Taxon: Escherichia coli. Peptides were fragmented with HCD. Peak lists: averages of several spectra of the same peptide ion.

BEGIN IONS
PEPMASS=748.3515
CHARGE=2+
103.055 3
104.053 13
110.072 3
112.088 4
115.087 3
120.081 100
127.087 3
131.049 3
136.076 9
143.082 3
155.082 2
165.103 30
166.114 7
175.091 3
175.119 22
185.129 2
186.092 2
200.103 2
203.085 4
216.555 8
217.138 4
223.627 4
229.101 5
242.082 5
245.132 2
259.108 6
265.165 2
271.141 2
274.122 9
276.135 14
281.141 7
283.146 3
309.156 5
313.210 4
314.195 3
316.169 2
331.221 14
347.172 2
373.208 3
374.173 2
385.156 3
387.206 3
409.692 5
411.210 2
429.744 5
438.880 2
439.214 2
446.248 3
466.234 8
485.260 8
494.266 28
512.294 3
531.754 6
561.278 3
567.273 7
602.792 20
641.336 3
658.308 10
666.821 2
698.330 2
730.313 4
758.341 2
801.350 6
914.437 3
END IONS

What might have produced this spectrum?
FQAAM(ox)LAADDDRR (confidence 0.99)

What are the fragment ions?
{"M immonium": 104.053, "R-NH3 immonium": 112.088, "internal-AA-CO": 115.087, "F immonium": 120.081, "internal-AA": 143.082, "y1": 175.119, "internal-LA": 185.129, "internal-QA": 200.103, "b2-NH3": 259.108, "internal-QAA": 271.141, "b2": 276.135, "y2-H2O": 313.210, "y2-NH3": 314.195, "y2": 331.221, "b3": 347.172, "y6^2": 374.173, "y7^2": 409.692, "y3": 446.248, "y8^2": 466.234, "y4": 561.278, "y6-NH3": 730.313, "y7-NH3": 801.350, "y8-NH3": 914.437}

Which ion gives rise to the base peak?
m/z 120.081: F immonium, the immonium ion of phenylalanine.